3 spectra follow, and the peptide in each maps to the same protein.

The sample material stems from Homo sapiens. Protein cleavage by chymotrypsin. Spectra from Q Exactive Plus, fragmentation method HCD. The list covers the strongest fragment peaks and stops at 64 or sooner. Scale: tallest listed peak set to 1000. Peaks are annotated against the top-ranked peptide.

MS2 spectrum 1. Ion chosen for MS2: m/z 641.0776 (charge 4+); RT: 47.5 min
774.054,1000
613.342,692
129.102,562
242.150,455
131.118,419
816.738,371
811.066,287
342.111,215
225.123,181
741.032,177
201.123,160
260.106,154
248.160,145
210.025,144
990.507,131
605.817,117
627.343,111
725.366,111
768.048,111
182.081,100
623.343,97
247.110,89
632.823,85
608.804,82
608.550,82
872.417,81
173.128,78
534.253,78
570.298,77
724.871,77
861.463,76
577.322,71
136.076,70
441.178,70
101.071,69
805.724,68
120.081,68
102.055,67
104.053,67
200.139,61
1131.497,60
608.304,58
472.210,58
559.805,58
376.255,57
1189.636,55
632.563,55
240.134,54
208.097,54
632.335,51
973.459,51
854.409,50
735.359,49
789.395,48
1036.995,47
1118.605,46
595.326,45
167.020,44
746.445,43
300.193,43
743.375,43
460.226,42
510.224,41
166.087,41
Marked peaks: y2 +TK 248.16, y3 +K 376.26, y6 +ELQ 746.45, y7 +D 861.46, y8 +E 990.51, y9 +K 1118.61, y9²⁺ 559.81, y10 +A 1189.64, y10²⁺ 595.33, y12²⁺ +MQ 724.87, y13²⁺ +E 789.40, y18³⁺ 741.03, y19³⁺ +V 774.05, y20³⁺ +Q 816.74, b2 +LQ 242.15, b20³⁺ 805.72, y1-H2O 129.10, y5-H2O²⁺ 300.19, y16-H2O²⁺ 973.46, b2-NH3 225.12, imm Q 101.07, imm E 102.06, imm M 104.05, y12²⁺ isotope 725.37
Peptide call: LQVTRQEEEMQAKEDELQKTK
Certainty: 0.99

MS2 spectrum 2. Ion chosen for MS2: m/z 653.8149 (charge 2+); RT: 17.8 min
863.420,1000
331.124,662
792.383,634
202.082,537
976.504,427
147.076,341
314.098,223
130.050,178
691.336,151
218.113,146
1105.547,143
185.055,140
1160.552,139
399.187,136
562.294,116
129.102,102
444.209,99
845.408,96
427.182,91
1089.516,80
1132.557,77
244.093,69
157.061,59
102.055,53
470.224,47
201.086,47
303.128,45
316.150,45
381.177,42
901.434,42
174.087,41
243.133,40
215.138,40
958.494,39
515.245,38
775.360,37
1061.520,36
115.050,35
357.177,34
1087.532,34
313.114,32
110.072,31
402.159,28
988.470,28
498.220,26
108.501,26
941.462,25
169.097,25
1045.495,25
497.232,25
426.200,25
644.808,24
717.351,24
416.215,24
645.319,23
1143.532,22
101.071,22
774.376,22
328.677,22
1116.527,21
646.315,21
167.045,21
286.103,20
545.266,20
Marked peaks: y1 +Q 147.08, y2 +A 218.11, y5 +RST 562.29, y6 +E 691.34, y7 +T 792.38, y8 +A 863.42, y9 +L 976.50, y10 +E 1105.55, b2 +SN 202.08, b3 +E 331.12, b4 +L 444.21, b5 +A 515.25, b8 +TER 901.43, b9 +S 988.47, b10 +T 1089.52, b10²⁺ 545.27, b11 +A 1160.55, y1-NH3 130.05, y2-NH3 201.09, y7-H2O 774.38, y7-NH3 775.36, y8-H2O 845.41, y9-H2O 958.49, y10-H2O 1087.53, b2-NH3 185.06, b3-H2O 313.11, b3-NH3 314.10, b4-H2O 426.20, b4-NH3 427.18, b5-H2O 497.23, b5-NH3 498.22, b11-NH3 1143.53, a2 174.09, a3 303.13, a4 416.22, a10 1061.52, a11 1132.56, parent-H2O²⁺ 644.81, internal EL-CO 215.14, internal EL 243.13, internal NE 244.09, internal NEL 357.18, imm Q 101.07, imm E 102.06
Peptide call: SNELATERSTAQ
Certainty: 0.99

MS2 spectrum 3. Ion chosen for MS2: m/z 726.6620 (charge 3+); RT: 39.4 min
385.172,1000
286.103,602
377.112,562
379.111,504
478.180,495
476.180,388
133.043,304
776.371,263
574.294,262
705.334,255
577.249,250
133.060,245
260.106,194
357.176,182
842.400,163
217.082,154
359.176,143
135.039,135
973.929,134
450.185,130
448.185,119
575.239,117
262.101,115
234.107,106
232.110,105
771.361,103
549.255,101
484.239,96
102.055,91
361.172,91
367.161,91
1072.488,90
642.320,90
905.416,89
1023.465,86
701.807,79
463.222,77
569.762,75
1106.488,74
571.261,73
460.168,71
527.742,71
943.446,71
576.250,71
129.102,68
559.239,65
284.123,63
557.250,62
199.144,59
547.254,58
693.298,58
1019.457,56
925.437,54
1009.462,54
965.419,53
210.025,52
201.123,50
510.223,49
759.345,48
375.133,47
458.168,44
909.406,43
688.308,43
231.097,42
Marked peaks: y1 +N 133.06, y3 +EV 361.17, y5 +GR 574.29, y6 +M 705.33, y7 +A 776.37, y8 +E 905.42, y9 +N 1019.46, y10 +S 1106.49, b5 642.32, b6 +E 771.36, b7 +A 842.40, b8 +T 943.45, b9 +E 1072.49, b12²⁺ +SNE 701.81, b16²⁺ 909.41, b17²⁺ +E 973.93, b18²⁺ +V 1023.47, y6-NH3 688.31, y7-NH3 759.35, b8-H2O 925.44, b8-H2O²⁺ 463.22, b9-H2O²⁺ 527.74, b10-H2O²⁺ 571.26, b12-NH3²⁺ 693.30, b17-NH3²⁺ 965.42, internal AMG 260.11, internal ESNE 460.17, imm E 102.06
Peptide call: QRELDEATESNEAMGREVN
Certainty: 0.99

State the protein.
Myosin-11 (MYH11, P35749).